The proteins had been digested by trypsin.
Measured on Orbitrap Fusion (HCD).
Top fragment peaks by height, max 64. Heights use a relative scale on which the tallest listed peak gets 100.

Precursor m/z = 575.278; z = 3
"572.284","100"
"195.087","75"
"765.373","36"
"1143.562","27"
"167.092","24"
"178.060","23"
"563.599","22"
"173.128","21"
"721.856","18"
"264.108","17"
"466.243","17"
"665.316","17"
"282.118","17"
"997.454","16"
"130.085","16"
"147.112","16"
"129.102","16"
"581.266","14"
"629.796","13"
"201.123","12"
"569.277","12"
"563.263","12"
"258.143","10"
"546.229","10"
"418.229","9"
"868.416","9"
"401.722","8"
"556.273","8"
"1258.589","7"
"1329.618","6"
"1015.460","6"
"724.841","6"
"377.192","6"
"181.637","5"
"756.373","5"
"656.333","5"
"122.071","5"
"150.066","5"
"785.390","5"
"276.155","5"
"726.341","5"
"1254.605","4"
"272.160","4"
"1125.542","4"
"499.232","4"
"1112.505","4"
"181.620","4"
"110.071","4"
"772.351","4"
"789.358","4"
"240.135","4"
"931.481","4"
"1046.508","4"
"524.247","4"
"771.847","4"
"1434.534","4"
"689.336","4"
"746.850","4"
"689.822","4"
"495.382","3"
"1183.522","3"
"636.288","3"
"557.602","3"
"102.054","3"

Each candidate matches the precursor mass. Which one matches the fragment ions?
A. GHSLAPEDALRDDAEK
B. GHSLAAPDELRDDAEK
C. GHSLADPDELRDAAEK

The answer is C. b and y ions matched to peaks: 15 for A, 14 for B and 20 for C.

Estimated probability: 99%
Peak annotations: 102.054 (immonium E) | 110.071 (immonium H) | 129.102 (y1-H2O) | 130.085 (y1-NH3) | 147.112 (y1) | 167.092 (a2) | 173.128 (int(SL-CO)) | 195.087 (b2) | 201.123 (int(SL)) | 258.143 (y2-H2O) | 264.108 (b3-H2O) | 272.160 (int(SLA)) | 276.155 (y2) | 282.118 (b3) | 377.192 (b4-H2O) | 401.722 (y7++) | 418.229 (y4) | 466.243 (b5) | 556.273 (y15+++) | 569.277 (precursor-H2O+++) | 572.284 (y10++) | 581.266 (b6) | 629.796 (y11++) | 665.316 (y12++) | 721.856 (y13++) | 724.841 (b14++) | 726.341 (int(PDELRD)) | 756.373 (y14-H2O++) | 765.373 (y14++) | 789.358 (b15++) | 931.481 (y8) | 1046.508 (y9) | 1125.542 (y10-H2O) | 1143.562 (y10) | 1258.589 (y11) | 1329.618 (y12)